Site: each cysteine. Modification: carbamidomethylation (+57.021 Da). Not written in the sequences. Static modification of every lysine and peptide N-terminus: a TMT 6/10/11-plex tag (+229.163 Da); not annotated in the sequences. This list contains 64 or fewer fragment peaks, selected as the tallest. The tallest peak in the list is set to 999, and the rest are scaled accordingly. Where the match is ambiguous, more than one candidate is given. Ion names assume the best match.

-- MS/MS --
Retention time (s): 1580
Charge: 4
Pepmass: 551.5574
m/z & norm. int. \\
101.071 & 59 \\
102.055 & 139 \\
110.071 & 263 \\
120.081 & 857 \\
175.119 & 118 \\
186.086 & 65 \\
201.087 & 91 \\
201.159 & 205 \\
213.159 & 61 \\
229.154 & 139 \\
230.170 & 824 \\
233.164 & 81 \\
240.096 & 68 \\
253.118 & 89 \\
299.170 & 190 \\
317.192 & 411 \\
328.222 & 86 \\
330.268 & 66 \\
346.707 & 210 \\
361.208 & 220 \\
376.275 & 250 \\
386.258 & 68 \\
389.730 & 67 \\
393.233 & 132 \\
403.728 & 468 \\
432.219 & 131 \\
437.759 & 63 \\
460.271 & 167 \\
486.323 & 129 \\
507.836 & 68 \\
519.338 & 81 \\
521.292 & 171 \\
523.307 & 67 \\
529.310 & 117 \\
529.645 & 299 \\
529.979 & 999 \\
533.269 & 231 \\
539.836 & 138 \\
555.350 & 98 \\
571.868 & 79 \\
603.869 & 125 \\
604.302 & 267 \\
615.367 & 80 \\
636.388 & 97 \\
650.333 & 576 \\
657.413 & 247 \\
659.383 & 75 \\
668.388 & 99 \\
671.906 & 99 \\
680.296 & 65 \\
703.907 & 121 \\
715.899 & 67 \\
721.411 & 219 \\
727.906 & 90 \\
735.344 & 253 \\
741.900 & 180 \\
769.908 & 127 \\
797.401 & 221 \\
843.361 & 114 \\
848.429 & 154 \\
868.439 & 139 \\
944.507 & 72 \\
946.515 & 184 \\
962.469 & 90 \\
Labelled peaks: y1 +K (376.275); y2 +M(+15.99) (523.307); y4 +PT (721.411); y4++ (361.208); y5++ +K (539.836); y6++ +Q (603.869); y7++ +E (668.388); y8++ +A (703.907); b1 +Y (393.233); b2 +Q (521.292); b3 +E (650.333); b4 +F (797.401); b5 +A (868.439); b8++ +EQK (741.900); y4-CH4SO (657.413); y5-CH4SO++ (507.836); y6-CH4SO++ (571.868); y7-CH4SO++ (636.388); y7-H2O++ (659.383); y8-CH4SO++ (671.906); internal EQK (615.367); immonium Q (101.071); immonium E (102.055); immonium F (120.081); whole tag (230.170)
Leading candidate: YQEFAEQKPTM(+15.99)K
Confidence: secure
Mods: oxidation on M11
Theoretical neutral mass: 2202.1963 Da
Error: +1.9 ppm
Cleavages seen: 10 of 11
Species: Oceanidesulfovibrio marinus

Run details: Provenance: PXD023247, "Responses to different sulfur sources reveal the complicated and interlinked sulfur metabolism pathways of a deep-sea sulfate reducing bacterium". Source organism: Oceanidesulfovibrio marinus. Conditions of this sample: run type: fraction series; strain: CS1; material: cells. Protease: trypsin. The mass spectrometer used was Q Exactive Plus, with HCD as the fragmentation method.